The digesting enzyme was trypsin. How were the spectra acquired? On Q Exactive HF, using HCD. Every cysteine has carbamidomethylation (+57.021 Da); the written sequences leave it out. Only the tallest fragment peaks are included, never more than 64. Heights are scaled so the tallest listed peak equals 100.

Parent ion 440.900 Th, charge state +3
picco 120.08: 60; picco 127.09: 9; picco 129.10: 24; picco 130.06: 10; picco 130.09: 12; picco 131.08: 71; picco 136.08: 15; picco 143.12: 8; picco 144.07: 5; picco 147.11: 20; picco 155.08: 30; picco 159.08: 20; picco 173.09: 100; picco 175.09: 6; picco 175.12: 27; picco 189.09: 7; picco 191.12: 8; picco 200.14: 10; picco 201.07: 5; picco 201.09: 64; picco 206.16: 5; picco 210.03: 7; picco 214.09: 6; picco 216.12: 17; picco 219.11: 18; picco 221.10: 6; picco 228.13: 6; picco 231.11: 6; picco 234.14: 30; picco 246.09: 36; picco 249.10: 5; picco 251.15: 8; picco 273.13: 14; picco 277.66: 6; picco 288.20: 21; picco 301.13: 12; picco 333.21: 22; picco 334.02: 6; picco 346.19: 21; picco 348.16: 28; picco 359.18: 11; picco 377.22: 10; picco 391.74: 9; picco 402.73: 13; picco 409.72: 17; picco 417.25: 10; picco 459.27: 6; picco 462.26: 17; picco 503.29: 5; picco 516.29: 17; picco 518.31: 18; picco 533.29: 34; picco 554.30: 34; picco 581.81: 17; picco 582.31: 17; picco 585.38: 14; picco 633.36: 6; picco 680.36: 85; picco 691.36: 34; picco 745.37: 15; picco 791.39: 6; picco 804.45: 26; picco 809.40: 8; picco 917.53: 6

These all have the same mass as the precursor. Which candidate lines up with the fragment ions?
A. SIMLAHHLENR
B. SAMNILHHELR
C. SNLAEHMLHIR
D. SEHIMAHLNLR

B; SAMNILHHELR. The b and y ions that match come to 2 for A, 14 for B, 2 for C and 2 for D.

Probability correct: 0.99
What each peak is: a2 131.08 | y5 691.36 | y4 554.30 | y1 175.12 | y6 804.45 | y5++ 346.19 | y2 288.20 | b2 159.08 | y9++ 581.81 | y9++ 13C 582.31 | y8++ 516.29 | y6++ 402.73 | internal-MNI 359.18 | y3 417.25 | y7++ 459.27 | y4++ 277.66 | y7 917.53